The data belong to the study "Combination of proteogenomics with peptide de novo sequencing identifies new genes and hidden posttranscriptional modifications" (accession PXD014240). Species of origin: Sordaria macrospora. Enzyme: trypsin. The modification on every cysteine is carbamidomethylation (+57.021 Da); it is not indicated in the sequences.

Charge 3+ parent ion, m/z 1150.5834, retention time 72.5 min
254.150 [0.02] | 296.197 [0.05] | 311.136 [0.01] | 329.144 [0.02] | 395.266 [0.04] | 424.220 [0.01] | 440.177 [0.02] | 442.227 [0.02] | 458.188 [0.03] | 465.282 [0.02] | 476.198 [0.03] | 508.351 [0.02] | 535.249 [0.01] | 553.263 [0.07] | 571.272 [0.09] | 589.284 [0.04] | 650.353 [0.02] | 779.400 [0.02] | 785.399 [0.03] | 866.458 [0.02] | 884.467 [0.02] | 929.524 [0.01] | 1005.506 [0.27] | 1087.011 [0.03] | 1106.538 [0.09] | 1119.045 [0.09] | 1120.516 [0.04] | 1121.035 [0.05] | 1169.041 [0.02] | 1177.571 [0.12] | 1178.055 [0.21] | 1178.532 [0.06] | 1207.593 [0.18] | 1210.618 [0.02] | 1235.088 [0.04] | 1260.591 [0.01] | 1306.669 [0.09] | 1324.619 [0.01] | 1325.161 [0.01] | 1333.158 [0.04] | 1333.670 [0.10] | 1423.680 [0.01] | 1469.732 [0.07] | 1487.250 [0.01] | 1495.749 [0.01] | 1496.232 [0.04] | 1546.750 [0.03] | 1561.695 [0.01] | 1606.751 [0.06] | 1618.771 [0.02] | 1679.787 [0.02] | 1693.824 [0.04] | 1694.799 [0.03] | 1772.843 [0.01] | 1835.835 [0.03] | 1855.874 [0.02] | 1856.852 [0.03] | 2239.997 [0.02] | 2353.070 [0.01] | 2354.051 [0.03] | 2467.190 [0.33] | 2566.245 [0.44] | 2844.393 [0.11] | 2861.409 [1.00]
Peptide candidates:
1. LTGSTEPVVVLGGPANTYSHYVTTPEEYAIQR (secure, 99%)
Elemental formula: C154H237N39O51
Theoretical neutral mass: 3448.7151 Da
Mass error: +3.9 ppm
Intensity explained: 75%
Bonds covered: 16 of 31
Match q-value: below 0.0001
Protein: Neutral ceramidase (SMACR_03841, A0A8S9A0L2)
Residues: 551-582
Observed mass: 3448.728 Da
Residues the ladder does not order: L1-T5, P7-V8, P14-T17, S19-H20, P25-E26, Y28-R32
Matched peaks:
b3-H2O	254.150
internal-PVV	296.197
internal-PVVV	395.266
b5-H2O	442.227
b6-H2O	571.272
b6	589.284
y5	650.353
y6	779.400
b8	785.399
b9-H2O	866.458
b9	884.467
y8	1005.506
y9	1106.538
y19²⁺	1120.516
y21-NH3²⁺	1169.041
y21²⁺	1177.571
y10	1207.593
y11	1306.669
y24²⁺	1333.158
y24²⁺+i	1333.670
y12	1469.732
y27-NH3²⁺	1487.250
y27²⁺	1495.749
y14	1693.824
y15	1856.852
y22	2467.190
y23	2566.245
y26-NH3	2844.393
y26	2861.409